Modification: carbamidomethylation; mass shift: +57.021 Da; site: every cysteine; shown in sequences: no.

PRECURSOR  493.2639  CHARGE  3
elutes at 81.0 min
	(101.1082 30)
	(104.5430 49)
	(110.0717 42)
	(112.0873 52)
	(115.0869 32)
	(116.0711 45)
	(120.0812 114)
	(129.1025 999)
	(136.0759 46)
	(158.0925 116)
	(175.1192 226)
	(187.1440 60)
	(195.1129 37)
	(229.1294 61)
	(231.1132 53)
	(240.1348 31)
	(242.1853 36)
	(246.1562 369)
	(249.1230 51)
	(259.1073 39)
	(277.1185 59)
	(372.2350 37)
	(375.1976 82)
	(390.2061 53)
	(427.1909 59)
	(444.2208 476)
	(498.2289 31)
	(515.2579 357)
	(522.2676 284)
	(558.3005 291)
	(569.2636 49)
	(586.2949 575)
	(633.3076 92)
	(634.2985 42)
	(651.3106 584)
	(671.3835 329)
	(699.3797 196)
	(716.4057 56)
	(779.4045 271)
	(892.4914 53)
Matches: {"RATDAALKEFEAR": 0.99}
Mods: none | Calculated monoisotopic mass: 1476.7685 Da | Backbone bonds with an ion: 9 of 12 | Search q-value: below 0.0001 | From protein: Large ribosomal subunit protein bL9 (rplI, Q7WL32) | Residues: 38-50 | Order not fixed by the main ion series: R1-D4
Matched peaks: K immonium at 101.11, R-NH3 immonium at 112.09, F immonium at 120.08, y1-NH3+ at 158.09, y1+ at 175.12, y2-NH3+ at 229.13, internal LK at 242.19, y2+ at 246.16, internal EF-CO at 249.12, internal EF-H2O at 259.11, internal EF at 277.12, y3+ at 375.20, y6++ at 390.21, b4-NH3+ at 427.19, b4+ at 444.22, b5-NH3+ at 498.23, b5+ at 515.26, y4+ at 522.27, a6+ at 558.30, b6-NH3+ at 569.26, b6+ at 586.29, y5+ at 651.31, a7+ at 671.38, b7+ at 699.38, y6+ at 779.40, y7+ at 892.49

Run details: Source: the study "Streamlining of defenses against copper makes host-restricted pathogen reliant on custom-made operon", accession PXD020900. The sample analysed here came from Bordetella bronchiseptica. Sample details: material: cells; medium: Stainer-Scholte medium. Proteolysis: trypsin. Measured on Q Exactive.